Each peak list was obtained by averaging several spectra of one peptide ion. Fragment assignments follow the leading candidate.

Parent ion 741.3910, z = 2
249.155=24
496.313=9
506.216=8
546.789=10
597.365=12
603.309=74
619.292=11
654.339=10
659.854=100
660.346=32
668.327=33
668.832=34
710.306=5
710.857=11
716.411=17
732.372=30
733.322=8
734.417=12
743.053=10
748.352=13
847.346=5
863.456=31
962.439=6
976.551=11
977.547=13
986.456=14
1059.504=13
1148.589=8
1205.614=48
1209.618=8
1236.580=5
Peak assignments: 249.155 [a2]; 496.313 [y4]; 506.216 [b5]; 597.365 [y5]; 603.309 [y11^2]; 619.292 [b6]; 659.854 [y12^2]; 660.346 [y12^2 iso1]; 668.327 [b12^2]; 668.832 [b12^2 iso1]; 716.411 [y6-H2O]; 732.372 [prec-H2O^2]; 734.417 [y6]; 748.352 [b7]; 863.456 [y7]; 976.551 [y8]; 986.456 [b9]; 1148.589 [y10]; 1205.614 [y11]; 1236.580 [b11]
Interpretation: YLGGDLEHTHLVK, secure
Modified residues: none | Chemical formula: C67H104N18O20 | Monoisotopic mass: 1480.7674 Da | Matched intensity: 84% | Bonds covered: 10 of 12

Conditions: The sample originates from Zea mays. Fragmented using CID.